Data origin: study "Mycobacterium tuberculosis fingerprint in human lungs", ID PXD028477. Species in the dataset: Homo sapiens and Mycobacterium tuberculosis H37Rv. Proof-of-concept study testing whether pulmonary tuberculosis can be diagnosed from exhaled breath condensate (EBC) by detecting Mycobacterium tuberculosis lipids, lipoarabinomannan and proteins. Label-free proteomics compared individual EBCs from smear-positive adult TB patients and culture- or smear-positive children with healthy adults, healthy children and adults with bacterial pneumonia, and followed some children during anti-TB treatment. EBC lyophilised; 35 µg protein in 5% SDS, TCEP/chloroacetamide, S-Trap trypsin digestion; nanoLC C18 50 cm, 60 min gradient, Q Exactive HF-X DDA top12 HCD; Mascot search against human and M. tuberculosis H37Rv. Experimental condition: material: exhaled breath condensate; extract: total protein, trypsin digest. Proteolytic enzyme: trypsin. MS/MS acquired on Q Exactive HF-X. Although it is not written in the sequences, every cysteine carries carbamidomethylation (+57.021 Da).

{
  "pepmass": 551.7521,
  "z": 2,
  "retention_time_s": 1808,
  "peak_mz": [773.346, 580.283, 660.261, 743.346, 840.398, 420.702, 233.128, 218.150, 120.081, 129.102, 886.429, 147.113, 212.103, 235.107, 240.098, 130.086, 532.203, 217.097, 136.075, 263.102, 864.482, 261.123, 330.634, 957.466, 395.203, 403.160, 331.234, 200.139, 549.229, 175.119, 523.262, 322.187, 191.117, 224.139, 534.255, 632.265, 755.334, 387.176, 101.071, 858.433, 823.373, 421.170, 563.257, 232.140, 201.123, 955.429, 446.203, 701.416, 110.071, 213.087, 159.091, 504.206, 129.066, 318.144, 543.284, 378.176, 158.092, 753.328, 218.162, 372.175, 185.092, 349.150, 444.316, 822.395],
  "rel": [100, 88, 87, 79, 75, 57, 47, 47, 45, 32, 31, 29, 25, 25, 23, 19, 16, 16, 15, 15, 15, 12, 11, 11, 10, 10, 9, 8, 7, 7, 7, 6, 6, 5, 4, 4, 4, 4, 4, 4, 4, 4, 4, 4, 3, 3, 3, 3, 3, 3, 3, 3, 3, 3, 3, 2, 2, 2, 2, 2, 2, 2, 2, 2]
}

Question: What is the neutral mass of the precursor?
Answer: 1101.490 Da, i.e. (m/z − 1.00728) × 2.

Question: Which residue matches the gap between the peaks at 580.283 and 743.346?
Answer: Delta = 163.063; match: tyrosine (Y) (residue mass 163.063).

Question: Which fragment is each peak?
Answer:
* 101.07 = immonium Q
* 120.08 = immonium F
* 136.08 = immonium Y
* 158.09 = y1-NH3
* 175.12 = y1
* 185.09 = DP-CO internal
* 213.09 = DP internal
* 232.14 = y2
* 233.13 = PY-CO internal
* 235.11 = a2
* 261.12 = PY internal
* 263.10 = b2
* 318.14 = PYG internal
* 349.15 = YGQ internal
* 372.18 = y6(2+)
* 378.18 = y3-NH3
* 395.20 = y3
* 420.70 = y7(2+)
* 446.20 = PYGQ internal
* 523.26 = y4
* 563.26 = y5-NH3
* 580.28 = y5
* 743.35 = y6
* 823.37 = y7-NH3
* 840.40 = y7
* 955.43 = y8

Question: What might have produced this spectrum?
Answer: FDPYGQYGR
Estimated confidence: confident
Runners-up: none

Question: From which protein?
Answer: 34 kDa antigenic protein homolog (Rv0954, P9WIR9, Mycobacterium tuberculosis), residues 168 to 176.

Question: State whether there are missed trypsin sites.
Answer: No missed cleavages.

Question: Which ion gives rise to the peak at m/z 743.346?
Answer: The signal at m/z 743.346 is annotated y6: the last 6 residues (YGQYGR), charge 1+.